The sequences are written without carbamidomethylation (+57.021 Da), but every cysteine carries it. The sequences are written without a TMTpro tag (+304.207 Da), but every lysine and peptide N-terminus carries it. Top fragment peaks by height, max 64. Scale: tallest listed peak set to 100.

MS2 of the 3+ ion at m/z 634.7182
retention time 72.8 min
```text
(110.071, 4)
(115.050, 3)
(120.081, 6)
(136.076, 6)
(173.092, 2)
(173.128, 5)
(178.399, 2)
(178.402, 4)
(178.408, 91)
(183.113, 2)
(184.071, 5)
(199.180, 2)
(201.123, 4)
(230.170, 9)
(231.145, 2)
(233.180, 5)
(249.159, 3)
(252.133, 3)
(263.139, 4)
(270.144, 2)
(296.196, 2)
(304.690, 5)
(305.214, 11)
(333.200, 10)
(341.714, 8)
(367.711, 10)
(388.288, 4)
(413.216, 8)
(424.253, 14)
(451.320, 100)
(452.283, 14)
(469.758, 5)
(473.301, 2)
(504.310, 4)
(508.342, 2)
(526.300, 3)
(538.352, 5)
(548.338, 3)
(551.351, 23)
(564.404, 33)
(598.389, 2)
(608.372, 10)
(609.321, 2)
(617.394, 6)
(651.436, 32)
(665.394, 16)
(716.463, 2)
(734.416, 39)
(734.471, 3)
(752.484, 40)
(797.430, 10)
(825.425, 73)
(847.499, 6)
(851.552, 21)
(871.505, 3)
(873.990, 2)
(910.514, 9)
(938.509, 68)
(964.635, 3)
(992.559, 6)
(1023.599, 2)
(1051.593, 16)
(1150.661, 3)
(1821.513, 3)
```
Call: FVGGCLIVTSIK
Conf.: firm, 99%
Modified residues: only the fixed ones
Share of listed intensity explained: 63%
Backbone bonds with an ion: 11 of 11
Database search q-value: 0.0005
Protein: Lipopolysaccharide-responsive and beige-like anchor protein (LRBA, P50851)
Position in protein: 269-280
Species: Homo sapiens
Neutral mass: 1901.133 Da
Cleavage: one end was not made by the enzyme
Stretches of unproven order: none
Fragment matches: 451.320 (y1), 564.404 (y2), 651.436 (y3), 752.484 (y4), 851.552 (y5), 964.635 (y6), 452.283 (b1), 551.351 (b2), 608.372 (b3), 665.394 (b4), 825.425 (b5), 938.509 (b6), 1051.593 (b7), 1150.661 (b8), 734.471 (y4-H2O), 797.430 (a5), 910.514 (a6), 1023.599 (a7), 115.050 (GG internal), 173.128 (VT-CO internal), 183.113 (VT-H2O internal), 201.123 (VT internal), 120.081 (imm(F)), 305.214 (intact tag)

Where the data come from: Sampled organism(s): Homo sapiens. Proteins were proteolysed with trypsin. Note that the data were acquired on Orbitrap Fusion Lumos with HCD fragmentation.